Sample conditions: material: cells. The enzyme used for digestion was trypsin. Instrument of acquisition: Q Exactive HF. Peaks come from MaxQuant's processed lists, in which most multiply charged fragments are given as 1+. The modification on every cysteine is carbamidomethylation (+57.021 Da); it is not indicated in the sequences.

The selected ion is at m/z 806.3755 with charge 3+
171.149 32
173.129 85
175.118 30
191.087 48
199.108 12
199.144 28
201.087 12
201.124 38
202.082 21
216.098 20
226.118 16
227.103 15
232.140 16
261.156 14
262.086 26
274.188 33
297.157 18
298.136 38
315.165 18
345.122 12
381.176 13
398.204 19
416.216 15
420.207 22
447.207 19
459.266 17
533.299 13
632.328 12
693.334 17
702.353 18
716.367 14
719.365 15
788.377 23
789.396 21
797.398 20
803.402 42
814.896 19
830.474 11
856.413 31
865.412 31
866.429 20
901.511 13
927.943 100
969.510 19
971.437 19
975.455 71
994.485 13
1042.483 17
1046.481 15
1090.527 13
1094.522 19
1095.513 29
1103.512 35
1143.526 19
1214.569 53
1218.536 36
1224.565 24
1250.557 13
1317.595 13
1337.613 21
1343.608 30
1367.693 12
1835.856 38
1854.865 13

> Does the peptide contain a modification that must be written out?
Yes. To be listed: oxidation on M5.

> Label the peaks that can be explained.
173.129 [a2]; 201.124 [b2]; 297.157 [b3-H2O]; 298.136 [b3-NH3]; 315.165 [b3]; 398.204 [b4-H2O]; 416.216 [b4]; 420.207 [y4]; 533.299 [y5]; 719.365 [y7]; 814.896 [y16++]; 856.413 [y8]; 927.943 [y18++]; 971.437 [y9]; 1042.483 [y10]; 1143.526 [y11]; 1214.569 [y12]; 1343.608 [y13]; 1854.865 [y18]

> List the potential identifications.
TVNTM[+15.9949]PEATLEATADHGEITGDK
Match confidence: high, 99%

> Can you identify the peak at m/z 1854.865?
The m/z 1854.865 peak is y18, meaning the last 18 residues (PEATLEATADHGEITGDK), charge 1+.

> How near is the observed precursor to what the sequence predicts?
Using the theoretical m/z of 806.3761, one obtains an error of -0.7 ppm.

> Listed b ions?
b2, b3 and b4.